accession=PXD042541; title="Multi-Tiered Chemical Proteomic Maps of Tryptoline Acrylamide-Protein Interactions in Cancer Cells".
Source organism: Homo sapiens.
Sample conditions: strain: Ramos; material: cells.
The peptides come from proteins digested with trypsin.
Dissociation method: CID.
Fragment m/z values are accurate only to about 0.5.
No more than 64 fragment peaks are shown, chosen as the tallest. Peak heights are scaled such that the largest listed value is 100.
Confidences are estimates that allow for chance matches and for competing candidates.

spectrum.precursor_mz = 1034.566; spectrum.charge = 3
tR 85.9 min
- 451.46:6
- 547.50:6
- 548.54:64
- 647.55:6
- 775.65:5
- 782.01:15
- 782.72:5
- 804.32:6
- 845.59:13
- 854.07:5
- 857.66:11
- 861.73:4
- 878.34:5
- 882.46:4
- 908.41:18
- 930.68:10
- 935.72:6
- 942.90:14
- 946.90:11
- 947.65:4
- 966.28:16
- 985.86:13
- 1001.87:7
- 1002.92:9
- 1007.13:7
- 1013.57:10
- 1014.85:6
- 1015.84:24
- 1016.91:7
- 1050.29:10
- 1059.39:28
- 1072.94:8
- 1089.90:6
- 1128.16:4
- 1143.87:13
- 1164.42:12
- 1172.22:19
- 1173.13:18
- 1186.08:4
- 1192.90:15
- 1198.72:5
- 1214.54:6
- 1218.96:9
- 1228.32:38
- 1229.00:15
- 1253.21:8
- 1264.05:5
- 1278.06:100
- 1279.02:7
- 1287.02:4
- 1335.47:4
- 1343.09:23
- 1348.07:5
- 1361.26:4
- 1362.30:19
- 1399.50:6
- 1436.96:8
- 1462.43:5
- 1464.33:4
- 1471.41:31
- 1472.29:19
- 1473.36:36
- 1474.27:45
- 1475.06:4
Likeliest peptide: [TMTpro]-LGQEEVEEERGPAMAVSPLGAVPK[TMTpro] (99%)
Modifications: a TMTpro tag on the N-terminus and a TMTpro tag on K24; Molecular formula: C123[13C]14H227N31[15N]4O43S; Calculated monoisotopic mass: 3100.6724 Da; Intensity explained: 49%; Bonds covered: 15 of 23; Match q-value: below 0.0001; Protein: Peroxisomal leader peptide-processing protease (TYSND1, Q2T9J0); Measured neutral mass: 3100.676 Da; Order taken from the database: G2-E4, V6-E7, R10-M14, P18-L19
Assigned peaks: 1278.06 b22^2+, 548.54 y2, 1228.32 b21^2+, 1059.39 b17^2+, 1015.84 b16^2+, 1343.09 y23^2+, 966.28 b15^2+, 1192.90 b20^2+, 942.90 y16^2+, 985.86 y7, 1164.42 b19^2+, 1050.29 b17-18^2+, 930.68 b14^2+, 1218.96 b8, 1072.94 y8, 1089.90 b7, 647.55 y3, 451.46 y1, 775.65 y5, 878.34 y15^2+, 1186.08 y20^2+, 861.73 b5